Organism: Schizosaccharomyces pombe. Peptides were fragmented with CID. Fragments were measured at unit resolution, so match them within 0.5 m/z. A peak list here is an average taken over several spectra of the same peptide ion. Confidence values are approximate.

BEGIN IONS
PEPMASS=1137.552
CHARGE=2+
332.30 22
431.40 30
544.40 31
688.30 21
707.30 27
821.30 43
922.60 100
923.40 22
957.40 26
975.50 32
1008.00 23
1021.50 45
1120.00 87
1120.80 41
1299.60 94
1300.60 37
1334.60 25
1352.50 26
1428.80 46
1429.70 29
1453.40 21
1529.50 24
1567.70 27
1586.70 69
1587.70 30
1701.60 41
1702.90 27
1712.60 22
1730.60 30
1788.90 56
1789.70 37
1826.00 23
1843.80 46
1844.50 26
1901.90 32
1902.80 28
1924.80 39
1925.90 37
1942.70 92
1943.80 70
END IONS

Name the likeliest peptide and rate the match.
C[Carbamidomethyl]VILSDGTEYDVTNYLVANK
Confidence in the match: 0.99

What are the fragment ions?
332.30: y3; 431.40: y4; 544.40: y5; 688.30: b6; 707.30: y6; 821.30: y7; 922.60: y8; 923.40: y8 iso1; 957.40: b9-H2O; 975.50: b9; 1008.00: y18^2+; 1021.50: y9; 1299.60: y11; 1300.60: y11 iso1; 1334.60: b12-H2O; 1352.50: b12; 1428.80: y12; 1429.70: y12 iso1; 1453.40: b13; 1529.50: y13; 1567.70: b14; 1586.70: y14; 1587.70: y14 iso1; 1701.60: y15; 1712.60: b15-H2O; 1730.60: b15; 1788.90: y16; 1826.00: b16-H2O; 1843.80: b16; 1901.90: y17; 1902.80: y17 iso1; 1924.80: b17-H2O; 1925.90: b17-H2O iso1; 1942.70: b17; 1943.80: b17 iso1

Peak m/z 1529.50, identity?
The signal at m/z 1529.50 corresponds to y13, namely the last 13 residues (TEYDVTNYLVANK), charge 1+.